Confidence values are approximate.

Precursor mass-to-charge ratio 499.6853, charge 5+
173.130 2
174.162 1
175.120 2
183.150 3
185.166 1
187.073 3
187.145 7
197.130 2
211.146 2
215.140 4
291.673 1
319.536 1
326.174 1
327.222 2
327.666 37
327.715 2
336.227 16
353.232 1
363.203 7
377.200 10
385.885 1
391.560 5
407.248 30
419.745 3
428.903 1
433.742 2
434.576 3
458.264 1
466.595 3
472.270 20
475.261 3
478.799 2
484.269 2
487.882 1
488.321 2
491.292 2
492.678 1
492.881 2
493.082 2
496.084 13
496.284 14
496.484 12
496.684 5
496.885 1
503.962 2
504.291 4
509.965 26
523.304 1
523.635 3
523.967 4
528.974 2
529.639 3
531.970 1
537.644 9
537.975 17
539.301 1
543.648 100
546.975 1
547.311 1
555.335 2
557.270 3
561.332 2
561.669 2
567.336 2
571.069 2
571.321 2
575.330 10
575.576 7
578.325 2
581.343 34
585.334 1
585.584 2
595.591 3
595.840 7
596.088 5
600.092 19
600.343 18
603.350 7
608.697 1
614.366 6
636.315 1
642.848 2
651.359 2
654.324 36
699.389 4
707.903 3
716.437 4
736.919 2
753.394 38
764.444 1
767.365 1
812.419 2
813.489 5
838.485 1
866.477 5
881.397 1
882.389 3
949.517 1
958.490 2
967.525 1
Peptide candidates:
* PVREGDVLTLLESEREARRLR [near certain]
Formula: C105H184N36O34
Mass error: +5.0 ppm
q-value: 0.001
Peak labels:
543.648  y13+++
753.394  b7
327.666  b6++
654.324  b6
581.343  y14+++
509.965  y12+++
472.270  y11+++
336.227  y5++
496.284  p-NH3^5
496.084  p-H2O^5
496.484  p-NH3^5 isotope
377.200  b7++
187.145  int LT-CO
614.366  y15+++
866.477  b8
496.684  p-NH3^5 2nd isotope
391.560  y9+++
699.389  y11-NH3++
215.140  int LT
434.576  y10+++
475.261  b9-H2O++
187.073  int EG
707.903  y11++
642.848  y10-NH3++
433.742  b8++
478.799  y7++
578.325  y9-NH3++
197.130  b2
484.269  b9++
327.715  y5-NH3++
175.120  y1
651.359  y10++
967.525  b9
539.301  b5
319.536  y7+++
636.315  b6-H2O
496.885  p-NH3^5 3rd isotope
949.517  b9-H2O
838.485  a8
764.444  y12++
353.232  b3

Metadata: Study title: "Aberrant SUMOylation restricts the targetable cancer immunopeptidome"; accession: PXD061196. The specimen is from Homo sapiens. Conditions of this sample: strain: Karpas-1106P; material: cells (cell line); health: primary mediastinal large B-cell lymphoma; extract: HLA class-I bound peptides (W6/32 immunopurification). Enzyme: none (no digestion step). Instrument: Q Exactive, HCD.